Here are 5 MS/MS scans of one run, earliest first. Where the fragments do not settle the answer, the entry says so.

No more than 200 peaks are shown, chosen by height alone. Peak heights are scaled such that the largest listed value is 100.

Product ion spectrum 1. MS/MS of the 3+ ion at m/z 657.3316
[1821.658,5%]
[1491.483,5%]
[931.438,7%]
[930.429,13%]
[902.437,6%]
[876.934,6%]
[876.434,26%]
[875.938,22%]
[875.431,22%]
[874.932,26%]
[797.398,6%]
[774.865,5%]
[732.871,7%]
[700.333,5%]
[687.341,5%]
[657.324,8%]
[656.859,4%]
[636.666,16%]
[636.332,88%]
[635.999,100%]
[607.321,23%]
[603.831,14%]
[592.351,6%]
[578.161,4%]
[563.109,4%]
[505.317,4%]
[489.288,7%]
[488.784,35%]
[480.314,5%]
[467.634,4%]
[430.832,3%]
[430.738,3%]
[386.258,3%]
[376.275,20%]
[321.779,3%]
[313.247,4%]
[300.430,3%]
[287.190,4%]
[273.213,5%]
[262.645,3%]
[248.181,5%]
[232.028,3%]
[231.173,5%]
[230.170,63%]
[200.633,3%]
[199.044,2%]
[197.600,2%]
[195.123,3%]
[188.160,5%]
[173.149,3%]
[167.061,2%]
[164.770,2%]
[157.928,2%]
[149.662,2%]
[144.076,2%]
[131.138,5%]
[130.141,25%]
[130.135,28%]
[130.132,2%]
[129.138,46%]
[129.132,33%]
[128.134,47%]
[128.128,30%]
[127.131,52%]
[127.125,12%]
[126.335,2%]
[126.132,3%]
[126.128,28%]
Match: [TMT6plex]-M[Oxidation]EEETEVRESEK[TMT6plex], probability 0.85
Theoretical neutral mass: 1968.9716 Da | Intensity explained: 74% | Bond coverage: 7 of 11 | Protein's organism: Homo sapiens | Order taken from the database: T5-E6, V7-E9
Marked peaks:
- reporter, 126.128
- reporter, 126.132
- reporter, 127.125
- reporter, 127.131
- reporter, 128.128
- reporter, 128.134
- reporter, 129.132
- reporter, 129.138
- reporter, 130.132
- reporter, 130.135
- reporter, 130.141
- reporter, 131.138
- tag ion, 230.170
- tag ion iso1, 231.173
- y1, 376.275
- y5-NH3++, 430.738
- y6++, 488.784
- y6++ iso1, 489.288
- y2, 505.317
- y3, 592.351
- y8++, 603.831
- p-CH4SO+++, 635.999
- p-CH4SO+++ iso1, 636.332
- p-CH4SO+++ iso2, 636.666
- b4-CH4SO, 700.333
- y10++, 732.871
- y11++, 797.398
- b6-CH4SO, 930.429
- b6-CH4SO iso1, 931.438

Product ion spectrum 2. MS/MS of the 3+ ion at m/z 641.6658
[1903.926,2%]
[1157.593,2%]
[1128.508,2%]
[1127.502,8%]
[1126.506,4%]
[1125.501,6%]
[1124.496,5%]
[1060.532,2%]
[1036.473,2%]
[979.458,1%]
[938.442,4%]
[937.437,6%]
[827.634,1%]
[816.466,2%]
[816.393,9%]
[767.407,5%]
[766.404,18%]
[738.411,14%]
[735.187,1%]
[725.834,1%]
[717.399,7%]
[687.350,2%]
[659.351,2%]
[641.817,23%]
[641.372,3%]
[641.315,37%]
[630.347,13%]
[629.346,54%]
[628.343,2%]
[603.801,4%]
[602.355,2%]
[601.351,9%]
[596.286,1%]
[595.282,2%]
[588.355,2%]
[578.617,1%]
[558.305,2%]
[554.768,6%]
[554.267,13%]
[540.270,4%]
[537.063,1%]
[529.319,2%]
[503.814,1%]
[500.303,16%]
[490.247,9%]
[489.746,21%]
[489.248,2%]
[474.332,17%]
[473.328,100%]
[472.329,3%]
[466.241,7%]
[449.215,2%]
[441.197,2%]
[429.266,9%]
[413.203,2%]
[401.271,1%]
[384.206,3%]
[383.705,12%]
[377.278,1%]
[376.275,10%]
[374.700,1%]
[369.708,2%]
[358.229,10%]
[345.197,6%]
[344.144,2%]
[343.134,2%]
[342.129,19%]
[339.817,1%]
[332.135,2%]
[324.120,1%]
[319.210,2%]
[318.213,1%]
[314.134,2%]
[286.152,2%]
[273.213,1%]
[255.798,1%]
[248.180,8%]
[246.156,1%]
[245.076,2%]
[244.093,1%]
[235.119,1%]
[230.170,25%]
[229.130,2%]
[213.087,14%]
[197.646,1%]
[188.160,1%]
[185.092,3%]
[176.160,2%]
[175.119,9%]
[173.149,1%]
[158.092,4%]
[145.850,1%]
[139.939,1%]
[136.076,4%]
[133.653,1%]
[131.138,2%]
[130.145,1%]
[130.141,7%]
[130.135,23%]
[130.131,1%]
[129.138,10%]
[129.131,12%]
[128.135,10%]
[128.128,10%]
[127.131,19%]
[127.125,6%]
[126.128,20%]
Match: no reliable match

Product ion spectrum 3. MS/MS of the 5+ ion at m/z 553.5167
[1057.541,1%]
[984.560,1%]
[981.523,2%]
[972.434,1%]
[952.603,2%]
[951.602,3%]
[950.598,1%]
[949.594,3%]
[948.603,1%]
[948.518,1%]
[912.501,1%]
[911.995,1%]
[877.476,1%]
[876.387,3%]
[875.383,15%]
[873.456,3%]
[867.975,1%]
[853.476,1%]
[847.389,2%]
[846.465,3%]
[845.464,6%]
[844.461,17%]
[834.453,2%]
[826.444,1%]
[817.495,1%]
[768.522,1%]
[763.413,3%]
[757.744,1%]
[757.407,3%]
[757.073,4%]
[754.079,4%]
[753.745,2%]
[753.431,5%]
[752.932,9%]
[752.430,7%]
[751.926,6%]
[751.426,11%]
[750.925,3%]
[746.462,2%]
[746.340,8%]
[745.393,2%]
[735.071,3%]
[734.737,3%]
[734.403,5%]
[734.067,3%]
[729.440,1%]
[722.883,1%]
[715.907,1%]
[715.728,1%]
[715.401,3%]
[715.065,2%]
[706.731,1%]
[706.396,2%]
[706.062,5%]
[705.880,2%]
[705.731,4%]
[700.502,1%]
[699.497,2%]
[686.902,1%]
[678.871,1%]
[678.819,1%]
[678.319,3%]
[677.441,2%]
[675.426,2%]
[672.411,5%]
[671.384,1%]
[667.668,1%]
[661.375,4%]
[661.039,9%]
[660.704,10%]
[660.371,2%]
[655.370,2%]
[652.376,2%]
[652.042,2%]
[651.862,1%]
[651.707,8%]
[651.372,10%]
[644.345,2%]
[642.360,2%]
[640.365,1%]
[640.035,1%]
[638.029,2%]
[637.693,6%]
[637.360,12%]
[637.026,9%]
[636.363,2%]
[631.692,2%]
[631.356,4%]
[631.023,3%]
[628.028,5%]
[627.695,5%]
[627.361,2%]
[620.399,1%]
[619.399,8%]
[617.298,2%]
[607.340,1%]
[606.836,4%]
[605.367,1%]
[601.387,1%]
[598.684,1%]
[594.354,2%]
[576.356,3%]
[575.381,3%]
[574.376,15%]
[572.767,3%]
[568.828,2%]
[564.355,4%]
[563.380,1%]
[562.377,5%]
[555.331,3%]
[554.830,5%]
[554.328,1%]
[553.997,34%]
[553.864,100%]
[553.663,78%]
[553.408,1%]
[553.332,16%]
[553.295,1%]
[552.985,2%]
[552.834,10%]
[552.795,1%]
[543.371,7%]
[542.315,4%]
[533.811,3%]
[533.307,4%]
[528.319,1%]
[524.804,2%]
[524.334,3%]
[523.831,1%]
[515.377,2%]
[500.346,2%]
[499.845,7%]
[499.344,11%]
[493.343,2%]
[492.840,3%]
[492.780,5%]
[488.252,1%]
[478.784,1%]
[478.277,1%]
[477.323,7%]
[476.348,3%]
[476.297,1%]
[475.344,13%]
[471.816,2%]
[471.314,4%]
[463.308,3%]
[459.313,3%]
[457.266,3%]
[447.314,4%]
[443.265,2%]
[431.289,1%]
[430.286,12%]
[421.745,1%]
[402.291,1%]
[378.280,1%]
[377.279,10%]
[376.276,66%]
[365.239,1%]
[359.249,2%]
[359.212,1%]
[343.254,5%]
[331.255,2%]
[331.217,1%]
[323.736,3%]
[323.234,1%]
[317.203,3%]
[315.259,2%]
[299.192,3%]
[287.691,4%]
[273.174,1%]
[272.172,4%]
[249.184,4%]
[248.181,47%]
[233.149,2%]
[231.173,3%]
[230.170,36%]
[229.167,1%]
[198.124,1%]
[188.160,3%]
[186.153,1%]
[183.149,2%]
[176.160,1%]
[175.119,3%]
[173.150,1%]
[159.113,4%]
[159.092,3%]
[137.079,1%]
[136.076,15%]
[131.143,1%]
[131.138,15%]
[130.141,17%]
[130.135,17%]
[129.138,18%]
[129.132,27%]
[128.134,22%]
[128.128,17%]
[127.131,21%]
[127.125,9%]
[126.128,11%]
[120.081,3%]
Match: no confident match

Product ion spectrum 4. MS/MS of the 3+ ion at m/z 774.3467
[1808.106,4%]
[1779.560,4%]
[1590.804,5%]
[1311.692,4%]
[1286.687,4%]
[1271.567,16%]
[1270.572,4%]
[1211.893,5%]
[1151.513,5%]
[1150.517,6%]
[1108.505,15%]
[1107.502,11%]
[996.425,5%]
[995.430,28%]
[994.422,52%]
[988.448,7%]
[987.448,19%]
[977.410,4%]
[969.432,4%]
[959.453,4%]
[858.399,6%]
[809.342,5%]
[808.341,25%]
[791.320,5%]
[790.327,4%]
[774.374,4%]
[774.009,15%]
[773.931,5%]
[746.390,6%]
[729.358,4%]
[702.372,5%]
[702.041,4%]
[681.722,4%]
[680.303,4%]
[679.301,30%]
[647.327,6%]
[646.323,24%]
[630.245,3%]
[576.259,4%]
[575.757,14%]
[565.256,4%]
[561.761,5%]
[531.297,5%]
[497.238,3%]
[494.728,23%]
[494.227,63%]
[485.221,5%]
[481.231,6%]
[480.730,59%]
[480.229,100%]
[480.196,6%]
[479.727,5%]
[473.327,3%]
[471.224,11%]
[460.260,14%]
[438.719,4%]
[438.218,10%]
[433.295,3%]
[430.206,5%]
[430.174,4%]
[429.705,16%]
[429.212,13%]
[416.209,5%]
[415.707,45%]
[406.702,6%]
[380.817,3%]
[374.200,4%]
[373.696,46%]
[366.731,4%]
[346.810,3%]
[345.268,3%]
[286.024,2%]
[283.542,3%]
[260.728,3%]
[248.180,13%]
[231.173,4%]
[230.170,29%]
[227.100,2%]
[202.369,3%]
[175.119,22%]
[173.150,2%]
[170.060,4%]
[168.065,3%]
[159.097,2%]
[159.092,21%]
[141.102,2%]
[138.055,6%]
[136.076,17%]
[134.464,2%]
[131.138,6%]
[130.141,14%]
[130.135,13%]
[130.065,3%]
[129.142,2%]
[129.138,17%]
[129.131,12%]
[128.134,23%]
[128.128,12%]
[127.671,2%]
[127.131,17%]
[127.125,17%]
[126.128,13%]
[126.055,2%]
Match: [TMT6plex]-TEADM[Oxidation]EEYIWENSSSER, probability 0.90
Theoretical neutral mass: 2320.0004 Da | Intensity explained: 47% | Bond coverage: 10 of 16 | Protein's organism: Homo sapiens | Order taken from the database: T1-E2, M5-E7, S13-E16
Marked peaks:
- reporter, 126.128
- reporter, 127.125
- reporter, 127.131
- reporter, 128.128
- reporter, 128.134
- reporter, 129.131
- reporter, 129.138
- reporter, 129.142
- reporter, 130.135
- reporter, 130.141
- reporter, 131.138
- imm(Y), 136.076
- imm(W), 159.092
- y1, 175.119
- tag ion, 230.170
- tag ion iso1, 231.173
- IWE internal, 429.212
- WEN internal, 430.174
- b2, 460.260
- b3, 531.297
- y5, 565.256
- b4, 646.323
- b4 iso1, 647.327
- y6, 679.301
- y6 iso1, 680.303
- b5-CH4SO, 729.358
- y7-H2O, 790.327
- y7-NH3, 791.320
- y7, 808.341
- y7 iso1, 809.342
- b6-CH4SO, 858.399
- b7-CH4SO, 987.448
- b7-CH4SO iso1, 988.448
- y8, 994.422
- y8 iso1, 995.430
- y8 iso2, 996.425
- y9, 1107.502
- y9 iso1, 1108.505
- b8-CH4SO, 1150.517
- b8-CH4SO iso1, 1151.513
- y10, 1270.572

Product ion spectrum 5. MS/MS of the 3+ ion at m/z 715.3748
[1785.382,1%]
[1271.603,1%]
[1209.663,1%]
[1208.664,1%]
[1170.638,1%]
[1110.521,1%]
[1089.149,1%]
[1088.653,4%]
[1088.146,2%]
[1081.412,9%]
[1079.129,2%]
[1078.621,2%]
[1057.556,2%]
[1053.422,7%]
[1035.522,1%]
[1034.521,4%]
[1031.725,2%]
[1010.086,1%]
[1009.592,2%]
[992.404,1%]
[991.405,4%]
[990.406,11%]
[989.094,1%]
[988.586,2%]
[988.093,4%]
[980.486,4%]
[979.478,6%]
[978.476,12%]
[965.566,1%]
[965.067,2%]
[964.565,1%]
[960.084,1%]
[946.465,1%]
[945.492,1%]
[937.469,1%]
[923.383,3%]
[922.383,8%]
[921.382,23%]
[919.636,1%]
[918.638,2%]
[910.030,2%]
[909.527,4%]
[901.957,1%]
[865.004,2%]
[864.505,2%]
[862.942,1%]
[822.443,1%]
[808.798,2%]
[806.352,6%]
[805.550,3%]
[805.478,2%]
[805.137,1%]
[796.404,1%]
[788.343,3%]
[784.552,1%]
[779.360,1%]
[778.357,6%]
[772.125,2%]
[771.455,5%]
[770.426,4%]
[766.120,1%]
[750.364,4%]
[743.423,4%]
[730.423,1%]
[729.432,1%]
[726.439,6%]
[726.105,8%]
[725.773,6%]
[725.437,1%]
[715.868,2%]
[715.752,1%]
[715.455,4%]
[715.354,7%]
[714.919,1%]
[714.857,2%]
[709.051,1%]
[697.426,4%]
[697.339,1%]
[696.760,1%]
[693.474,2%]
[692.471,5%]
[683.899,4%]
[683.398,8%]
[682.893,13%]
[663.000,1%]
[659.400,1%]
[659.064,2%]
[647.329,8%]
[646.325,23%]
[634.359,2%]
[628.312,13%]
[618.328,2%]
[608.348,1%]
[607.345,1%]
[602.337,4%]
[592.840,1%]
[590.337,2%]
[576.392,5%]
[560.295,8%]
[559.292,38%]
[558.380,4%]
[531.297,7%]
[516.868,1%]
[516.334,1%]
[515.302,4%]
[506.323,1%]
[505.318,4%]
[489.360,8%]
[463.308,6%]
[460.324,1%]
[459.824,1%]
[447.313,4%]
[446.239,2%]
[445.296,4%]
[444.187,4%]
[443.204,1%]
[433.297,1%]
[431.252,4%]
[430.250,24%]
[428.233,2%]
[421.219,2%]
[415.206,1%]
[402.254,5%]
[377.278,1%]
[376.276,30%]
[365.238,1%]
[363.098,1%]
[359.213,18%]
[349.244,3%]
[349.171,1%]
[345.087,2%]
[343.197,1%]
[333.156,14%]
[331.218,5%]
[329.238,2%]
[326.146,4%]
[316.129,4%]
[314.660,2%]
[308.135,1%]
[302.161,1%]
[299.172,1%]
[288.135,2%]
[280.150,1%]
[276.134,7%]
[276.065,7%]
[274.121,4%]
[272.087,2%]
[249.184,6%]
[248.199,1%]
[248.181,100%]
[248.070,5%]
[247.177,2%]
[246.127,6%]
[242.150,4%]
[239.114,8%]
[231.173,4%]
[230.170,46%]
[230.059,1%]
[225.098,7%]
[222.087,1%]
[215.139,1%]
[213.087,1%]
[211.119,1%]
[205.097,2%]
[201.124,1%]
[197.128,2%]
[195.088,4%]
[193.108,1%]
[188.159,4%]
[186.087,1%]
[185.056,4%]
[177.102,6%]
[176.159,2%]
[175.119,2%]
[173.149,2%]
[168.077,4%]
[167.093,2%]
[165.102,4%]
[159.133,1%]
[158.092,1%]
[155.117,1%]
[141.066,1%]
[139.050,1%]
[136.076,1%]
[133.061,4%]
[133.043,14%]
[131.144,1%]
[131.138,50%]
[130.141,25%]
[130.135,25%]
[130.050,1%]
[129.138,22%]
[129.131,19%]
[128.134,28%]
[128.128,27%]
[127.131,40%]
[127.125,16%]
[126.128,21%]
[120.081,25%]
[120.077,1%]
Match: not identified

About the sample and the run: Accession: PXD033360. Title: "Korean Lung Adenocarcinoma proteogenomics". The biological source of the sample is Homo sapiens. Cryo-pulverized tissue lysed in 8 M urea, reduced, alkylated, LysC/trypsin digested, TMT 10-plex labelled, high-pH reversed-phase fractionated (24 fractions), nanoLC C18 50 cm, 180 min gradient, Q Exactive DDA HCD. Experimental condition: material: lung tissue; clinical group: never-smoker lung adenocarcinoma without EGFR or ALK alteration; extract: tryptic peptides, high-pH reversed-phase fraction, global proteome; fraction: 22. Protein cleavage by trypsin. Fragmentation was carried out by HCD, with Q Exactive as the instrument.